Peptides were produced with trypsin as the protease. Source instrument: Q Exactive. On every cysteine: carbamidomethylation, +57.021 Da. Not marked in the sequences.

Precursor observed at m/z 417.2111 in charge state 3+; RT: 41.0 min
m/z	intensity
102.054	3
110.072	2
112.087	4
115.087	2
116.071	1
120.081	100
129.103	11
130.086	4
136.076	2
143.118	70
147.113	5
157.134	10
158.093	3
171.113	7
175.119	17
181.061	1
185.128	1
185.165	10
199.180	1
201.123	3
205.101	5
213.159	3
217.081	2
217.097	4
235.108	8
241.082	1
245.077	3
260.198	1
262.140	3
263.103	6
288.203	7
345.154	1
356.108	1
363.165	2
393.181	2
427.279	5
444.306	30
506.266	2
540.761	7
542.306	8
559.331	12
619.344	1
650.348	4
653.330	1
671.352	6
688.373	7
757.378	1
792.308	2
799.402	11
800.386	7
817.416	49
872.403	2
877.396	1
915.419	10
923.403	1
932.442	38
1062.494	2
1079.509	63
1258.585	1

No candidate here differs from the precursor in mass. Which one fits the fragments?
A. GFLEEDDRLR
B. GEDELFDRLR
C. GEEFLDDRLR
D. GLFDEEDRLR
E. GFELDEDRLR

Candidate D: GLFDEEDRLR. Per candidate, the matched b and y ions number 5 for A, 4 for B, 4 for C, 9 for D and 5 for E.

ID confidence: 99%
Fragment matches: immonium E 102.054 | immonium R-17 112.087 | immonium F 120.081 | a2 143.118 | y1-17 158.093 | b2 171.113 | y1 175.119 | int. DE-28 217.081 | int. FD-28 235.108 | int. DE 245.077 | int. FD 263.103 | y2 288.203 | y3-17 427.279 | y3 444.306 | y4-17 542.306 | y4 559.331 | y5-17 671.352 | y5 688.373 | y6-18 799.402 | y6-17 800.386 | y6 817.416 | y7-17 915.419 | y7 932.442 | y8-17 1062.494 | y8 1079.509